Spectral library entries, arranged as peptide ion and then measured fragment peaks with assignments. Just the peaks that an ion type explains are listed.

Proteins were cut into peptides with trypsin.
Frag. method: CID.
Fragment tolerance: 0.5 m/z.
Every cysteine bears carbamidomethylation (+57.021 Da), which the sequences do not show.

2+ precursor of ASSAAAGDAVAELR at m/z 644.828
370.09 ... 97 [b5-H2O]
388.09 ... 102 [b5]
417.29 ... 150 [y3]
488.18 ... 358 [y4]
522.36 ... 87 [y11++]
587.28 ... 135 [y5]
635.50 ... 969 [parent-H2O++]
658.34 ... 186 [y6]
659.43 ... 101 [y6 M+1]
773.32 ... 88 [y7]
783.30 ... 137 [b10-H2O]
801.28 ... 303 [b10]
830.46 ... 1000 [y8]
831.41 ... 263 [y8 M+1]
872.38 ... 119 [b11]
901.40 ... 543 [y9]
902.44 ... 117 [y9 M+1]
972.57 ... 109 [y10]
1001.52 ... 107 [b12]
1114.38 ... 115 [b13]
Match probability: 0.99

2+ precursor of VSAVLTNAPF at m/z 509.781
263.09 ... 403 [y2]
334.03 ... 119 [y3]
357.17 ... 207 [b4]
448.20 ... 358 [y4]
449.14 ... 66 [y4 M+1]
470.25 ... 569 [b5]
471.40 ... 137 [b5 M+1]
500.65 ... 1000 [parent-H2O++]
549.18 ... 584 [y5]
550.09 ... 148 [y5 M+1]
553.32 ... 128 [b6-H2O]
571.31 ... 304 [b6]
662.32 ... 319 [y6]
663.23 ... 102 [y6 M+1]
685.39 ... 197 [b7]
756.38 ... 270 [b8]
Match probability: 0.99

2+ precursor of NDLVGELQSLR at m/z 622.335
230.03 ... 59 [b2]
343.09 ... 540 [b3]
375.23 ... 146 [y3]
442.21 ... 486 [b4]
443.20 ... 54 [b4 M+1]
503.30 ... 103 [y4]
610.23 ... 189 [b6-H2O]
613.04 ... 713 [parent-H2O++]
741.30 ... 79 [b7]
745.47 ... 121 [y6]
802.43 ... 1000 [y7]
803.38 ... 298 [y7 M+1]
869.42 ... 189 [b8]
870.36 ... 70 [b8 M+1]
901.47 ... 333 [y8]
902.52 ... 136 [y8 M+1]
956.39 ... 63 [b9]
1014.57 ... 127 [y9]
1069.53 ... 56 [b10]
Match probability: 0.99

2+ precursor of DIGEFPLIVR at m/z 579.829
201.01 ... 137 [a2]
229.01 ... 99 [b2]
415.12 ... 164 [b4]
562.10 ... 1000 [b5]
570.94 ... 985 [parent-H2O++]
597.34 ... 259 [y5]
598.37 ... 77 [y5 M+1]
744.46 ... 288 [y6]
745.43 ... 121 [y6 M+1]
772.36 ... 46 [b7]
873.46 ... 41 [y7]
885.42 ... 52 [b8]
930.49 ... 499 [y8]
931.43 ... 185 [y8 M+1]
Match probability: 0.99